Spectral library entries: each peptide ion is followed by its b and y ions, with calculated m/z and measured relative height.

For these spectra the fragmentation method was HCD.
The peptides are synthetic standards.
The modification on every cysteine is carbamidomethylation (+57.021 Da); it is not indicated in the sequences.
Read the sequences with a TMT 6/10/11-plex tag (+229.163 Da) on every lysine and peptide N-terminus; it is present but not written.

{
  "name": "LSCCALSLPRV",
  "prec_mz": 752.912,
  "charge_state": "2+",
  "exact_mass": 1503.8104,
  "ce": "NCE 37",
  "Mz": [274.187,343.254,371.240,430.286,484.324,571.356,590.317,684.440,694.373,750.348,755.477,821.385,915.508,934.469,1021.501,1075.539,1134.585,1162.571],
  "rel_int": [26,1000,520,390,169,221,208,130,455,364,182,727,156,403,688,247,299,701],
  "annotation": ["y_2","b_1","y_3","b_2","y_4","y_5","b_3","y_6","b_10²⁺","b_4","y_7","b_5","y_8","b_6","b_7","y_9","b_8","y_10"]
}

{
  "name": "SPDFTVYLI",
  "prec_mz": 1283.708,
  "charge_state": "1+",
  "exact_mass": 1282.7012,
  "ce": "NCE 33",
  "Mz": [245.186,317.202,414.255,529.282,676.350,777.398,876.466,967.513,1039.530,1152.614],
  "rel_int": [10,560,10,1000,380,930,860,30,760,330],
  "annotation": ["y_2","b_1","b_2","b_3","b_4","b_5","b_6","y_8","b_7","b_8"]
}

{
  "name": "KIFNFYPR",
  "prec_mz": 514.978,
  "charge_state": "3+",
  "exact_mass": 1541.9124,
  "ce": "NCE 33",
  "Mz": [175.119,272.172,294.218,350.760,424.294,435.235,481.315,554.850,582.303,587.428,636.381,696.346,843.415,956.499,1108.692],
  "rel_int": [190,110,340,280,230,60,670,1000,100,30,620,180,170,110,30],
  "annotation": ["y_1","y_2","b_1²⁺","b_2²⁺","b_3²⁺","y_3","b_4²⁺","b_5²⁺","y_4","b_1","b_6²⁺","y_5","y_6","y_7","b_5"]
}

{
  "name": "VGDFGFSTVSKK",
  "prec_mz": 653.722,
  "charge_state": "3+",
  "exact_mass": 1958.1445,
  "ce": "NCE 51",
  "Mz": [329.239,376.276,386.260,410.786,460.321,501.287,648.355,705.377,733.534,820.566,852.445,919.634,939.477,1040.525,1107.714,1139.593,1226.625],
  "rel_int": [250,310,170,10,10,1000,160,330,30,70,100,30,70,30,20,10,10],
  "annotation": ["b_1","y_1","b_2","y_3²⁺","y_4²⁺","b_3","b_4","b_5","y_2","y_3","b_6","y_4","b_7","b_8","y_6","b_9","b_10"]
}

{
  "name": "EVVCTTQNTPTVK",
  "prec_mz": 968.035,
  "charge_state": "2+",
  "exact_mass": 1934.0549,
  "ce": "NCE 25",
  "Mz": [359.213,376.276,458.281,475.344,557.350,576.392,673.445,717.380,774.492,788.932,818.428,888.535,919.476,1016.594,1047.534,1117.641,1161.577,1218.689,1262.625,1378.720,1460.725,1477.788,1559.794,1576.857],
  "rel_int": [300,790,410,170,620,20,1000,230,230,30,230,270,200,190,250,230,250,270,640,470,120,210,290,120],
  "annotation": ["b_1","y_1","b_2","y_2","b_3","y_3","y_4","b_4","y_5","y_12²⁺","b_5","y_6","b_6","y_7","b_7","y_8","b_8","y_9","b_9","y_10","b_11","y_11","b_12","y_12"]
}

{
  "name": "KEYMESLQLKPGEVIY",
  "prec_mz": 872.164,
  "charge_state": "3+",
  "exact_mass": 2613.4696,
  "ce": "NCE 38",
  "Mz": [182.081,294.218,295.165,358.739,440.271,505.791,570.312,587.428,613.828,670.370,677.350,716.471,734.400,790.942,879.534,969.570,1010.575,1014.532,1034.608,1046.608,1111.129,1139.617,1147.692,1226.649,1339.733,1467.792,1580.876],
  "rel_int": [140,70,130,350,360,280,790,130,1000,460,120,150,950,270,100,470,120,70,180,60,220,130,100,130,100,140,60],
  "annotation": ["y_1","b_1²⁺","y_2","b_2²⁺","b_3²⁺","b_4²⁺","b_5²⁺","b_1","b_6²⁺","b_7²⁺","y_6","b_2","b_8²⁺","b_9²⁺","b_3","b_10²⁺","b_4","y_15²⁺","y_7","b_12²⁺","b_13²⁺","b_5","y_8","b_6","b_7","b_8","b_9"]
}

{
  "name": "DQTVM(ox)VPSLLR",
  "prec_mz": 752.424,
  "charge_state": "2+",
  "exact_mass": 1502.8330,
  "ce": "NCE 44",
  "Mz": [175.119,288.203,345.197,401.287,416.241,473.256,488.319,574.303,585.372,673.372,684.440,820.407,919.476],
  "rel_int": [960,100,1000,110,30,520,40,660,340,560,150,110,30],
  "annotation": ["y_1","y_2","b_1","y_3","y_7²⁺","b_2","y_4","b_3","y_5","b_4","y_6","b_5","b_6"]
}

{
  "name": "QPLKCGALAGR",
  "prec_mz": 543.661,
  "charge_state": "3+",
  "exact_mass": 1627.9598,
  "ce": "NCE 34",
  "Mz": [175.119,358.229,463.315,531.308,543.331,544.320,571.841,607.360,636.376,663.902,699.421,704.351,727.931],
  "rel_int": [30,90,20,10,390,1000,10,50,240,40,30,10,30],
  "annotation": ["y_1","b_1","b_4²⁺","y_8²⁺","b_5²⁺","y_6","b_6²⁺","b_7²⁺","y_10²⁺","b_8²⁺","b_9²⁺","y_7","b_10²⁺"]
}

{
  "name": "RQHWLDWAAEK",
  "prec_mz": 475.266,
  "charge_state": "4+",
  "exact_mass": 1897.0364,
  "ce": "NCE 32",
  "Mz": [288.681,326.198,355.865,376.276,417.891,419.238,441.570,475.780,505.318,533.293,576.355,626.333,647.393,651.389,661.851,697.370,1065.579],
  "rel_int": [20,20,20,380,30,60,20,90,420,1000,380,370,30,10,320,60,20],
  "annotation": ["y_3²⁺","b_3²⁺","b_6³⁺","y_1","b_7³⁺","b_4²⁺","b_8³⁺","b_5²⁺","y_2","b_6²⁺","y_3","b_7²⁺","y_4","b_3","b_8²⁺","b_9²⁺","b_6"]
}

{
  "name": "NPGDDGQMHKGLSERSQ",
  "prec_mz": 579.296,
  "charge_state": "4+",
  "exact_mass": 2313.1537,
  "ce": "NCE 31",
  "Mz": [147.076,344.213,424.240,467.921,498.287,513.598,529.614,532.605,567.327,567.956,570.300,591.264,606.284,613.314,635.857,657.657,701.377,719.368,723.369,728.341,765.406,776.390,785.363,793.917,913.421,1044.462],
  "rel_int": [240,420,350,220,70,580,970,130,910,450,330,240,160,430,1000,270,700,200,60,450,70,530,180,60,340,160],
  "annotation": ["y_1","b_1","y_9³⁺","y_10³⁺","b_3","b_10³⁺","y_12³⁺","b_11³⁺","y_8²⁺","y_13³⁺","b_12³⁺","b_9²⁺","y_5","b_4","y_9²⁺","y_16³⁺","y_10²⁺","y_6","b_16³⁺","b_5","y_11²⁺","y_7","b_6","y_12²⁺","b_7","b_8"]
}

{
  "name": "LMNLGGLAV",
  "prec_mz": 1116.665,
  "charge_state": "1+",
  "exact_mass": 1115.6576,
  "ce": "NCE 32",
  "Mz": [189.123,343.254,474.295,588.338,701.422,758.443,774.418,815.465,928.549,999.586],
  "rel_int": [20,570,520,1000,580,380,10,710,660,410],
  "annotation": ["y_2","b_1","b_2","b_3","b_4","b_5","y_8","b_6","b_7","b_8"]
}

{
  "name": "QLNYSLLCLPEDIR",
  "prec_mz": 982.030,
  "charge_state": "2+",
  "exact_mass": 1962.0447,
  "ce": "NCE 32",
  "Mz": [175.119,288.203,358.229,403.230,471.313,585.356,629.325,742.409,748.419,835.451,902.440,948.535,1015.524,1061.619,1128.608,1215.640,1221.650,1334.734,1378.703,1492.746,1605.830,1675.856],
  "rel_int": [118,1000,265,59,147,147,147,29,118,147,88,177,59,147,59,118,147,147,88,118,118,177],
  "annotation": ["y_1","y_2","b_1","y_3","b_2","b_3","y_5","y_6","b_4","b_5","y_7","b_6","y_8","b_7","y_9","y_10","b_8","b_9","y_11","y_12","y_13","b_12"]
}

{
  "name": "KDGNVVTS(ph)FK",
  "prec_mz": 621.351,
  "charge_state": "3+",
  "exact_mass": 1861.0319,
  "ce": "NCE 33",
  "Mz": [294.218,351.731,376.276,380.242,396.199,437.263,486.798,523.344,536.332,586.856,690.343,702.455,791.390,873.519,890.459,972.588,1071.656,1160.591],
  "rel_int": [50,780,220,60,20,490,870,340,1000,300,40,20,20,50,30,40,50,20],
  "annotation": ["b_1²⁺","b_2²⁺","y_1","b_3²⁺","y_4²⁺","b_4²⁺","b_5²⁺","y_2","b_6²⁺","b_7²⁺","y_3","b_2","y_4","b_4","y_5","b_5","b_6","y_8"]
}